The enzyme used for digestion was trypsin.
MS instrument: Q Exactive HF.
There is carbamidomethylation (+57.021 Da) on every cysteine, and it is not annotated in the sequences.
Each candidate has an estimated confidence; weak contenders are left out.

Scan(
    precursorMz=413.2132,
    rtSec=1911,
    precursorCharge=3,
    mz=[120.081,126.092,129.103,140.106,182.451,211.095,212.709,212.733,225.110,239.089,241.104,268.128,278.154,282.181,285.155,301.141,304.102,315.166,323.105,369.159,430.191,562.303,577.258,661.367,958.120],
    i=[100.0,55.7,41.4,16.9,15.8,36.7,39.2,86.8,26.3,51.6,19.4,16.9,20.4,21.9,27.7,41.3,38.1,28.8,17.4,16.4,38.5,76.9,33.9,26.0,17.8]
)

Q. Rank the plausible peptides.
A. KGEDFVK[Acetyl]NMK
Reliability: almost certain, 98%

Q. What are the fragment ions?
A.
imm(F): 120.081
imm(K(ac)-17): 126.092
y1-18: 129.103
y2: 278.154
b3: 315.166
b4: 430.191
y4: 562.303
b5: 577.258
y5: 661.367

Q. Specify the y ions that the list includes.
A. y2, y4 and y5.